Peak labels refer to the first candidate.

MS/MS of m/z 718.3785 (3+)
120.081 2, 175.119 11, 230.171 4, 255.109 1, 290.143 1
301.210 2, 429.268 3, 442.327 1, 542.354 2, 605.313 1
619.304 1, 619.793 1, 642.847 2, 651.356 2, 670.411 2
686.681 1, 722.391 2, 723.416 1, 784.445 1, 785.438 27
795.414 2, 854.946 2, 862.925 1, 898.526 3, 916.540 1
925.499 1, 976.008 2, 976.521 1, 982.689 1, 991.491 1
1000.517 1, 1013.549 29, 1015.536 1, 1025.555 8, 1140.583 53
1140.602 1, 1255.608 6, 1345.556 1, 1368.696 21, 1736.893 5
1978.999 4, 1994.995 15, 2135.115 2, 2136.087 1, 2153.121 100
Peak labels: imm F 120.081, y(1) 175.119, whole tag 230.171, b(1) 301.210, b(2) 429.268, b(3) 542.354, y(10)-H2O++ 619.304, y(10)-NH3++ 619.793, b(9)++ 642.847, y(5) 651.356, b(4) 670.411, y(6) 722.391, b(5) 785.438, b(12)++ 795.414, y(14)++ 862.925, b(6) 898.526, b(14)++ 925.499, b(7) 1013.549, y(8) 1025.555, y(9) 1140.583, y(10) 1255.608, y(11) 1368.696, b(13) 1736.893, b(15) 1978.999, precursor 2153.121
First choice: (+229.16)-AQLQDLN(+0.98)DRFASFIER [0.99]
Modifications: a TMT 6/10/11-plex tag on the N-terminus and deamidation on N7; Calculated mass: 2152.1116 Da; Mass error: +1.0 ppm; Matched intensity: 88%; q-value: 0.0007; Source protein: Neurofilament light polypeptide (Nefl, P08551); Taxon: Mus musculus; Observed mass: 2152.114 Da; Residues the ladder does not order: none

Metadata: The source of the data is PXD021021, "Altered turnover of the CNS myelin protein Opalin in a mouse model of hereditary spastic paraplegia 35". The sample was obtained from Mus musculus. The sample: material: brain myelin; mixed conditions: wild type and FA2H knockout at 6, 13 and 17 months. The proteins had been digested by trypsin. The mass spectrometer was LTQ Orbitrap Velos. Processing: isotope clusters collapsed and converted to charge 1; other peaks left as measured.